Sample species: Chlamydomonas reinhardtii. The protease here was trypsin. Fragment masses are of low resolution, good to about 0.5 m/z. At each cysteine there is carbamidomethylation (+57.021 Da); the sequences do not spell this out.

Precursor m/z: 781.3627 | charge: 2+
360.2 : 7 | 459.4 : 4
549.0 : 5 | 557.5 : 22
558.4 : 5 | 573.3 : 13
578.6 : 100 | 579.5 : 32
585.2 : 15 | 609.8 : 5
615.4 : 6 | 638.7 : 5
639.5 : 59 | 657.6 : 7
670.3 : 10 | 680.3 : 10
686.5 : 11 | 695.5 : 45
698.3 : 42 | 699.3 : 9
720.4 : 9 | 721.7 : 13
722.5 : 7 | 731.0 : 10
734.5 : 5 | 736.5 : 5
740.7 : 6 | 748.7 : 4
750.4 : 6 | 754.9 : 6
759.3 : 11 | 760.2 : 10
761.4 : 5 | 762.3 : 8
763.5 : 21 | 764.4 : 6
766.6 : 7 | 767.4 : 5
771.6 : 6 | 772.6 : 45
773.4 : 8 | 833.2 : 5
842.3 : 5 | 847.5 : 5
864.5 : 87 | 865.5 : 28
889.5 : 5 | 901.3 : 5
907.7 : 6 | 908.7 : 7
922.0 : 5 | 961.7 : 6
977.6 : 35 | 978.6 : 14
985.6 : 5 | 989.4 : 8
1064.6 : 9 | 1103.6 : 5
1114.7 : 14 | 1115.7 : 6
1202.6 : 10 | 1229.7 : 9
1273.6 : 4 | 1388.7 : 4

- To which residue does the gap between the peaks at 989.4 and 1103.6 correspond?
  The peaks are 114.2 apart, matching asparagine (N) with residue mass 114.0.

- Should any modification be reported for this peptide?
  Negative.

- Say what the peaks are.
  y3 +ANR (360.2), y4 +V (459.4), y5 +N (573.3), y6 +F (720.4), y8 +SG (864.5), y9 +L (977.6), y10 +H (1114.7), y11 +D (1229.7), y11^2 (615.4), y12^2 +C (695.5), y13^2 +A (731.0), b5 (585.2), b6 +L (698.3), b8 +SG (842.3), b9 +F (989.4), b10 +N (1103.6), b11 +V (1202.6), b12 +A (1273.6), y8-NH3 (847.5), y12-H2O^2 (686.5), b6-H2O (680.3), a6 (670.3), precursor-H2O^2 (772.6), b6 iso1 (699.3), y8 iso1 (865.5), y9 iso1 (978.6), y10 iso1 (1115.7)

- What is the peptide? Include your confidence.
  TACDHLSGFNVANR (very high, 99%)

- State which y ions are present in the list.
  y3, y4, y5, y6, y8, y9, y10, y11, y12 and y13.

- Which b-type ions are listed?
  b5, b6, b8, b9, b10, b11 and b12.

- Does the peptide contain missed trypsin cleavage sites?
  None were missed.

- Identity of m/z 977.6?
  The peak at m/z 977.6 belongs to y9, i.e. the last 9 residues (LSGFNVANR), charge 1+.